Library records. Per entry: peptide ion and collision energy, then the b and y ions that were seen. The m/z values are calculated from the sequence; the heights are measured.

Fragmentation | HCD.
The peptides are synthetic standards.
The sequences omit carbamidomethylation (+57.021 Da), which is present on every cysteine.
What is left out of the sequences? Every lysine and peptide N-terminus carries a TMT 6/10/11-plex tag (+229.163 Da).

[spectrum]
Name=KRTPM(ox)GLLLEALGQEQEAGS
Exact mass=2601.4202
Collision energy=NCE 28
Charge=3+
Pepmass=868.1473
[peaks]
1185.17 / 12 [b17²⁺]; 1120.65 / 24 [b16²⁺]; 1056.62 / 53 [b15²⁺];
992.09 / 49 [b14²⁺]; 928.07 / 29 [b13²⁺]; 899.55 / 100 [b12²⁺];
843.01 / 74 [b11²⁺]; 807.49 / 46 [b10²⁺]; 742.97 / 21 [b9²⁺];
686.43 / 18 [b8²⁺]; 629.89 / 7 [b7²⁺]; 491.21 / 7 [y5];
363.15 / 8 [y4]; 234.11 / 4 [y3]; 163.07 / 6 [y2];
106.05 / 3 [y1]

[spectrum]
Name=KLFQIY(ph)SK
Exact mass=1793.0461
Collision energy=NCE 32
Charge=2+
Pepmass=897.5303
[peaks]
1418.78 / 4 [b7]; 1331.75 / 5 [b6]; 1207.63 / 29 [y7];
1094.55 / 33 [y6]; 1088.72 / 23 [b5]; 975.64 / 33 [b4];
847.58 / 39 [b3]; 706.34 / 39 [y3]; 700.51 / 51 [b2];
587.43 / 100 [b1]; 544.87 / 3 [b5²⁺]; 488.32 / 5 [b4²⁺];
463.31 / 35 [y2]; 376.28 / 45 [y1]

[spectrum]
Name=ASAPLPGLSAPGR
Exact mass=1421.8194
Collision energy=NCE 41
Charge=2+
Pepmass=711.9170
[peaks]
1122.63 / 29 [y12]; 1094.64 / 3 [b10]; 1035.59 / 17 [y11];
1023.60 / 8 [b9]; 964.56 / 60 [y10]; 936.57 / 7 [b8];
867.50 / 8 [y9]; 823.49 / 23 [b7]; 766.47 / 1 [b6];
754.42 / 56 [y8]; 669.41 / 83 [b5]; 657.37 / 9 [y7];
600.35 / 6 [y6]; 556.33 / 29 [b4]; 487.26 / 13 [y5];
459.28 / 100 [b3]; 400.23 / 18 [y4]; 388.24 / 95 [b2];
377.71 / 3 [y8²⁺]; 329.19 / 48 [y3]; 301.21 / 58 [b1];
232.14 / 2 [y2]; 175.12 / 34 [y1]

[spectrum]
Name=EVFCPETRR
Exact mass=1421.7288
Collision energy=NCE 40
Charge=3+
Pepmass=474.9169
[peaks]
1064.53 / 1 [y8]; 991.48 / 2 [b6]; 965.46 / 3 [y7];
818.39 / 4 [y6]; 765.38 / 10 [b4]; 658.36 / 13 [y5];
624.82 / 2 [b8²⁺]; 605.35 / 51 [b3]; 532.77 / 10 [y8²⁺];
483.23 / 6 [y7²⁺]; 458.28 / 100 [b2]; 409.70 / 5 [y6²⁺];
359.21 / 66 [b1]; 331.22 / 15 [y2]; 329.69 / 13 [y5²⁺];
216.64 / 27 [y3²⁺]; 175.12 / 56 [y1]; 166.11 / 2 [y2²⁺]

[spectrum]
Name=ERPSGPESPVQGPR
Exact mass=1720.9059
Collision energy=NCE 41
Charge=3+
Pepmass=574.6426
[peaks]
1265.67 / 5 [b10]; 1207.61 / 32 [y12]; 1110.55 / 14 [y11];
1069.55 / 11 [b8]; 1023.52 / 18 [y10]; 982.52 / 10 [b7];
966.50 / 28 [y9]; 869.45 / 26 [y8]; 756.42 / 6 [b5];
740.40 / 100 [y7]; 725.88 / 12 [b12²⁺]; 699.40 / 1 [b4];
697.37 / 26 [b11²⁺]; 682.36 / 31 [y13²⁺]; 653.37 / 95 [y6];
633.34 / 38 [b10²⁺]; 604.31 / 5 [y12²⁺]; 583.80 / 31 [b9²⁺];
556.32 / 27 [y5]; 535.28 / 81 [b8²⁺]; 515.31 / 7 [b2];
512.26 / 4 [y10²⁺]; 491.76 / 64 [b7²⁺]; 483.75 / 5 [y9²⁺];
457.25 / 38 [y4]; 427.24 / 12 [b6²⁺]; 378.71 / 17 [b5²⁺];
370.71 / 5 [y7²⁺]; 359.21 / 15 [b1]; 350.20 / 5 [b4²⁺];
329.19 / 28 [y3]; 327.19 / 12 [y6²⁺]; 306.69 / 5 [b3²⁺];
272.17 / 12 [y2]; 258.16 / 19 [b2²⁺]; 175.12 / 21 [y1]

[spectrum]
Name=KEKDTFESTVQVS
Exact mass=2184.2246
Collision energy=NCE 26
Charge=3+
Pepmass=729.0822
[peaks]
991.06 / 100 [b11²⁺]; 927.03 / 85 [b10²⁺]; 877.50 / 48 [b9²⁺];
826.98 / 11 [b8²⁺]; 783.46 / 11 [b7²⁺]; 594.88 / 26 [b4²⁺];
333.18 / 11 [y3]; 205.12 / 26 [y2]; 106.05 / 7 [y1]

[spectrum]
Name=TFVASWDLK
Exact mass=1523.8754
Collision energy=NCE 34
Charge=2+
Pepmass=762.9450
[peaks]
1194.67 / 10 [y8]; 1149.61 / 5 [b8]; 1047.60 / 9 [y7];
1036.53 / 31 [b7]; 948.54 / 21 [y6]; 921.50 / 3 [b6];
877.50 / 17 [y5]; 790.47 / 10 [y4]; 735.42 / 15 [b5];
648.39 / 25 [b4]; 604.39 / 18 [y3]; 577.35 / 40 [b3];
489.36 / 100 [y2]; 478.29 / 41 [b2]; 376.28 / 39 [y1];
331.22 / 43 [b1]

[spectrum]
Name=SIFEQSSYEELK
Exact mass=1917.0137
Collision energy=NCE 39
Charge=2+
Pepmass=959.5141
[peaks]
1601.83 / 4 [y11]; 1542.75 / 5 [b11]; 1488.74 / 14 [y10];
1429.67 / 18 [b10]; 1341.67 / 13 [y9]; 1300.63 / 18 [b9];
1212.63 / 18 [y8]; 1171.58 / 7 [b8]; 1084.57 / 29 [y7];
1008.52 / 15 [b7]; 997.54 / 22 [y6]; 921.49 / 20 [b6];
910.51 / 22 [y5]; 834.46 / 38 [b5]; 747.45 / 25 [y4];
706.40 / 65 [b4]; 618.40 / 39 [y3]; 577.35 / 45 [b3];
489.36 / 55 [y2]; 430.29 / 73 [b2]; 376.28 / 85 [y1];
317.20 / 100 [b1]

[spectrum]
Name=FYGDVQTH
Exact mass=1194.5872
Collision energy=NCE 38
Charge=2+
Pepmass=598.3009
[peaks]
1040.53 / 2 [b7]; 939.48 / 6 [b6]; 811.42 / 12 [b5];
712.35 / 58 [b4]; 597.32 / 6 [b3]; 540.30 / 6 [b2];
484.25 / 2 [y4]; 385.18 / 2 [y3]; 377.24 / 14 [b1];
257.12 / 31 [y2]; 156.08 / 100 [y1]

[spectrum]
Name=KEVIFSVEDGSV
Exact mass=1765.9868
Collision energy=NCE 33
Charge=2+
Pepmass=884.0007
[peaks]
1505.86 / 2 [b9]; 1390.83 / 7 [b8]; 1261.79 / 5 [b7];
1162.72 / 10 [b6]; 1075.69 / 13 [b5]; 928.62 / 18 [b4];
839.38 / 2 [y8]; 825.46 / 31 [b11²⁺]; 815.54 / 12 [b3];
781.95 / 44 [b10²⁺]; 753.43 / 100 [b9²⁺]; 716.47 / 7 [b2];
695.92 / 55 [b8²⁺]; 631.40 / 34 [b7²⁺]; 605.28 / 2 [y6];
587.43 / 4 [b1]; 581.87 / 63 [b6²⁺]; 506.21 / 3 [y5];
377.17 / 2 [y4]; 262.14 / 1 [y3]; 205.12 / 6 [y2];
118.09 / 1 [y1]

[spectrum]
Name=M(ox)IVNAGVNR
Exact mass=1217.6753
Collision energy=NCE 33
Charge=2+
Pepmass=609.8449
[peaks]
1044.57 / 12 [b8]; 930.53 / 16 [b7]; 842.48 / 49 [y8];
831.46 / 28 [b6]; 774.44 / 10 [b5]; 729.40 / 40 [y7];
703.40 / 12 [b4]; 630.33 / 33 [y6]; 589.36 / 19 [b3];
516.29 / 16 [y5]; 490.29 / 17 [b2]; 445.25 / 11 [y4];
388.23 / 8 [y3]; 377.21 / 40 [b1]; 289.16 / 8 [y2];
175.12 / 100 [y1]

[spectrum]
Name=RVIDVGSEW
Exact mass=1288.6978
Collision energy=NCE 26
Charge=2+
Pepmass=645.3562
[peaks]
1085.62 / 39 [b8]; 956.57 / 14 [b7]; 869.54 / 7 [b6];
812.52 / 8 [b5]; 713.45 / 31 [b4]; 598.42 / 5 [b3];
577.26 / 13 [y5]; 543.31 / 100 [b8²⁺]; 478.79 / 11 [b7²⁺];
435.27 / 5 [b6²⁺]; 406.76 / 9 [b5²⁺]; 357.23 / 37 [b4²⁺];
334.14 / 3 [y2]; 205.10 / 20 [y1]

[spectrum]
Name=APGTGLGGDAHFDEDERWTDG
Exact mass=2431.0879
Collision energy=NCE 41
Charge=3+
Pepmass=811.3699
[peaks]
1477.60 / 3 [y12]; 1406.56 / 2 [y11]; 1269.50 / 23 [y10];
1122.43 / 20 [y9]; 1026.54 / 22 [b10]; 1007.41 / 16 [y8];
955.50 / 61 [b9]; 878.36 / 9 [y7]; 840.48 / 5 [b8];
835.39 / 5 [b15²⁺]; 783.46 / 8 [b7]; 763.34 / 57 [y6];
726.43 / 15 [b6]; 713.35 / 4 [b13²⁺]; 703.78 / 3 [y11²⁺];
634.29 / 19 [y5]; 613.35 / 80 [b5]; 582.30 / 6 [b11²⁺];
556.33 / 22 [b4]; 478.19 / 3 [y4]; 455.28 / 14 [b3];
301.21 / 100 [b1]; 292.11 / 3 [y3]; 191.07 / 3 [y2]